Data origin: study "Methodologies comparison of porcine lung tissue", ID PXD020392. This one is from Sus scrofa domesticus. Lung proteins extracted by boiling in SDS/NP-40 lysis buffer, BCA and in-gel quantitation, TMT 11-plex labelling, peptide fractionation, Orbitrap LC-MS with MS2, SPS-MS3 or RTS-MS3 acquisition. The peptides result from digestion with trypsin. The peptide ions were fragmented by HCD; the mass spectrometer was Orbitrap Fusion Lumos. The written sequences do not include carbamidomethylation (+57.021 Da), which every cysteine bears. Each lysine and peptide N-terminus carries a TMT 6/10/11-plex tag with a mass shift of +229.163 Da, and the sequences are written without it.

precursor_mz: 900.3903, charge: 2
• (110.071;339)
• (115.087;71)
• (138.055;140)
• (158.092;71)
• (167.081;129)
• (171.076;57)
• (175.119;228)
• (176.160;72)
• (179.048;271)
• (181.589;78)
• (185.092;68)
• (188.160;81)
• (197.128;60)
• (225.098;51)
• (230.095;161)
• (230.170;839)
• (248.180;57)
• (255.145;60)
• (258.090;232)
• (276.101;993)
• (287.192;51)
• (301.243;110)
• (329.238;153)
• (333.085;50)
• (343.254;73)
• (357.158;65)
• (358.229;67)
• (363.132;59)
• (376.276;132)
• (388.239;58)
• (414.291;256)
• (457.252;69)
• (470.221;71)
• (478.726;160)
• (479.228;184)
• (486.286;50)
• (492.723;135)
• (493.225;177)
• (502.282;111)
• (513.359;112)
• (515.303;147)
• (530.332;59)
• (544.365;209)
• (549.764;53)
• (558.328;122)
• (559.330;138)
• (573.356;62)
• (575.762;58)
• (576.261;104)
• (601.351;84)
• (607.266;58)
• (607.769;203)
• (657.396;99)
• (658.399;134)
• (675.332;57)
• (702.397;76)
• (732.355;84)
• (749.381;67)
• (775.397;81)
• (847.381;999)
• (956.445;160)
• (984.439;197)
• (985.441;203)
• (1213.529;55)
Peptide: VGECGDHPCVPSPC
Assignment confidence: 99%
Error: +1.2 ppm
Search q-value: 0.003
Assignments:
H immonium 110.071
y1 179.048
cleaved tag 230.170
y2-H2O 258.090
y2 276.101
a1 301.243
b1 329.238
internal-CGD 333.085
internal-PCV 357.158
y3 363.132
b7(2+) 492.723
b3 515.303
b4 675.332
b5 732.355
b6 847.381
a7 956.445
b7 984.439
b7 13C 985.441